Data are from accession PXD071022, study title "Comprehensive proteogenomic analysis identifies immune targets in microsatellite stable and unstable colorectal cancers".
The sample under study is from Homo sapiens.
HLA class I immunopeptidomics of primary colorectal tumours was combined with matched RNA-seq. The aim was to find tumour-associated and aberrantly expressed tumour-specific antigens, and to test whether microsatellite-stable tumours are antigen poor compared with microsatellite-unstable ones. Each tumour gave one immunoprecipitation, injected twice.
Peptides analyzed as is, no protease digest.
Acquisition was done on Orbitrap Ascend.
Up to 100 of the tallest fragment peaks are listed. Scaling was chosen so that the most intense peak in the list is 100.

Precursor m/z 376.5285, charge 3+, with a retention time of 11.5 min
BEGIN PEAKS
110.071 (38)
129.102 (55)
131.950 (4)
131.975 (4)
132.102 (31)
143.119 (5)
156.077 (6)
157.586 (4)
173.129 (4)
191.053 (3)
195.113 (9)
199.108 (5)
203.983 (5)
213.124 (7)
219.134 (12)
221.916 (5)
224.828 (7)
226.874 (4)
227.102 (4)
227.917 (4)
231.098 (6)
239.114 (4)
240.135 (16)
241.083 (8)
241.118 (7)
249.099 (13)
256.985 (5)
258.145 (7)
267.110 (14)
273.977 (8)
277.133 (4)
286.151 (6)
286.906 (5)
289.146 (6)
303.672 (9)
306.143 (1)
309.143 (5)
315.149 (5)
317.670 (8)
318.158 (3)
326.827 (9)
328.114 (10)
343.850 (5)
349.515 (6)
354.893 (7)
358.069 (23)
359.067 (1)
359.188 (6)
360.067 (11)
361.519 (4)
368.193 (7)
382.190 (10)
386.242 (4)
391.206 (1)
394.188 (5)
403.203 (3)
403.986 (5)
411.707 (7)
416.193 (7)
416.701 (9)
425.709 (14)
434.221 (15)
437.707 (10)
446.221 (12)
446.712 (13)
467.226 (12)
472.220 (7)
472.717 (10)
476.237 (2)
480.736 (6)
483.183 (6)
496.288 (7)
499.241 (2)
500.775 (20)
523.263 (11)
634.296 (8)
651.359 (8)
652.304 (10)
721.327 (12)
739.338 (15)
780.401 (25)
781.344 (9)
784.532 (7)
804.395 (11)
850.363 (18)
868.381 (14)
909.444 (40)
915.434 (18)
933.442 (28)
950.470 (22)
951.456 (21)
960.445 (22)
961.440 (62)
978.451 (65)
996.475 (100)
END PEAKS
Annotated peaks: 996.475 (b8), 909.444 (b7), 110.071 (imm H), 132.102 (y1), 780.401 (b6), 240.135 (b2-H2O), 446.712 (b7-NH3²⁺), 219.134 (y2), 446.221 (b7-H2O²⁺), 523.263 (int(EKQH)), 382.190 (b6-NH3²⁺), 651.359 (b5), 317.670 (b5-NH3²⁺), 241.118 (b2-NH3), 258.145 (b2), 496.288 (b4-H2O), 483.183 (int(HEES)), 386.242 (b3)
Putative peptide: KEKQHEESL (prob. 99%)
Matched intensity: 31% | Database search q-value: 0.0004 | Protein match: Uveal autoantigen with coiled-coil domains and ankyrin repeats (UACA, Q9BZF9) | Location: 355-363 | Taxon: Homo sapiens | Precursor neutral mass: 1126.564 Da | Order not shown by the fragments: K1-E2, Q4-H5